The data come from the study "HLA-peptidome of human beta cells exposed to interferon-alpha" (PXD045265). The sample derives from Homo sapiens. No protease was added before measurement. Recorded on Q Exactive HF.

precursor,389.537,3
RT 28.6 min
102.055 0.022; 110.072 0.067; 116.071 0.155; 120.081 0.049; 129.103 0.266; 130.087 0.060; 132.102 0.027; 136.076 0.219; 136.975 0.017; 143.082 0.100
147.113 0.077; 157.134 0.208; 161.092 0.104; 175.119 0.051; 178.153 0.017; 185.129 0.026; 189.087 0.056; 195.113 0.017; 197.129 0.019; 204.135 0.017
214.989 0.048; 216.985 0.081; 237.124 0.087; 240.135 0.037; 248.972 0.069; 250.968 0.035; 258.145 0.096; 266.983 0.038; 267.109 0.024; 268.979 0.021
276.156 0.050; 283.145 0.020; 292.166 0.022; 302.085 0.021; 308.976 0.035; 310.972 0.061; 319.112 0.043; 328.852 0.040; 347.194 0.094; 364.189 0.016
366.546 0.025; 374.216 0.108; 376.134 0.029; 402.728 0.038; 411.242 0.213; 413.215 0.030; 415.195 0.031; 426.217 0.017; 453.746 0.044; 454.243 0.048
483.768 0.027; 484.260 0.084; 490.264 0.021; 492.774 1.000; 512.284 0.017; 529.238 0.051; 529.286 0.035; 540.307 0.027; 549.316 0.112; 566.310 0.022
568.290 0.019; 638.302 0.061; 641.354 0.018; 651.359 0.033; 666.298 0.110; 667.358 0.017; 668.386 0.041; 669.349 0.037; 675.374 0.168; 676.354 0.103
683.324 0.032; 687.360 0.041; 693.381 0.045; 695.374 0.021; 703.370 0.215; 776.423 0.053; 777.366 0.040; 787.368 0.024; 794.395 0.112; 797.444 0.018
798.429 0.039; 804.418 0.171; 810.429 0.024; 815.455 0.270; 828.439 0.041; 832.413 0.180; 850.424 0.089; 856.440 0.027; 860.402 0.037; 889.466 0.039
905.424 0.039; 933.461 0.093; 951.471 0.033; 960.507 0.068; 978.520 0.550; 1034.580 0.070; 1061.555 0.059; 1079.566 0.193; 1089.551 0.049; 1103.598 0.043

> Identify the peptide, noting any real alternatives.
1) STYFRVHEK | 99%

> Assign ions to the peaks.
immonium E 102.06
immonium H 110.07
immonium F 120.08
y1-H2O 129.10
y1-NH3 130.09
immonium Y 136.08
y1 147.11
a2 161.09
b2 189.09
y2-H2O 258.15
y2 276.16
y3 413.22
y4 512.28
int. FRVH 540.31
int. YFRV 566.31
int. TYFR 568.29
y5-NH3 651.36
y5 668.39
y6-H2O 797.44
y6-NH3 798.43
y6 815.46
y7-H2O 960.51
y7 978.52
y8-H2O 1061.56
y8 1079.57

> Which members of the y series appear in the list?
y1, y2, y3, y4, y5, y6, y7 and y8.

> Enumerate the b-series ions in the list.
b2.

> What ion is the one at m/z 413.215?
For m/z 413.215, the assignment is y3: the last 3 residues (HEK), charge 1+.

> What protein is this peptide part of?
Zinc finger protein 627 (ZNF627, Q7L945), residues 431 to 439.